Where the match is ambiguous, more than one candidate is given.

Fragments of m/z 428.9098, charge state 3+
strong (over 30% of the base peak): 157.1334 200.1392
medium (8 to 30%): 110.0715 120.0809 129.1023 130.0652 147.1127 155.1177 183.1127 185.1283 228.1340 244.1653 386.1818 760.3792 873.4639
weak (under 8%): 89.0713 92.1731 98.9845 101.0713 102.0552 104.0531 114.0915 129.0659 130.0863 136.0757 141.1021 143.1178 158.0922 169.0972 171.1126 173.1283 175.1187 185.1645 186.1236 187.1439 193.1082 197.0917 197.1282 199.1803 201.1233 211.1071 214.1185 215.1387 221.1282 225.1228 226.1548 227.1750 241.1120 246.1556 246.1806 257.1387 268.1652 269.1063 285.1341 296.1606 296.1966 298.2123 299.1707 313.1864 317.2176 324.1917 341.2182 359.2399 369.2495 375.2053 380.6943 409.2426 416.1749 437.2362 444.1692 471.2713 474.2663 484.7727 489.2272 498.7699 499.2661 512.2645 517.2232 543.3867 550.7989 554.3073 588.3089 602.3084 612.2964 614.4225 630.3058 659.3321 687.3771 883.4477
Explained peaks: 104.0531 imm(M); 110.0715 imm(H); 120.0809 imm(F); 129.1023 y_1-H2O; 130.0863 y_1-NH3; 147.1127 y_1; 157.1334 a_2; 185.1283 b_2; 226.1548 y_2-H2O; 244.1653 y_2; 299.1707 b_3; 341.2182 internal INI; 375.2053 y_3; 380.6943 y_6^2; 386.1818 internal TFH; 416.1749 internal FHM; 437.2362 y_7^2; 484.7727 y_8-H2O^2; 499.2661 internal LTFH; 512.2645 y_4; 517.2232 internal TFHM; 550.7989 y_9^2; 659.3321 y_5; 760.3792 y_6; 873.4639 y_7
Peptide call: AINILTFHMPK (prob. 99%)
Modified residues: none; Elemental formula: C60H97N15O14S; Theoretical neutral mass: 1283.7060 Da; Mass error: +1.2 ppm; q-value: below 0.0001; Organism: Aliivibrio salmonicida

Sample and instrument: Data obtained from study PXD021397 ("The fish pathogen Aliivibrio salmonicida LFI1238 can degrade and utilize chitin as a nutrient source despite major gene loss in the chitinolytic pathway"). Sample origin: Aliivibrio salmonicida LFI1238. Sample details: strain: LFI1238; medium: minimal medium with 1% beta-chitin as sole carbon source; time: mid-exponential phase. Cleavage enzyme: trypsin. Instrument used: Q Exactive. Fragmentation used: HCD.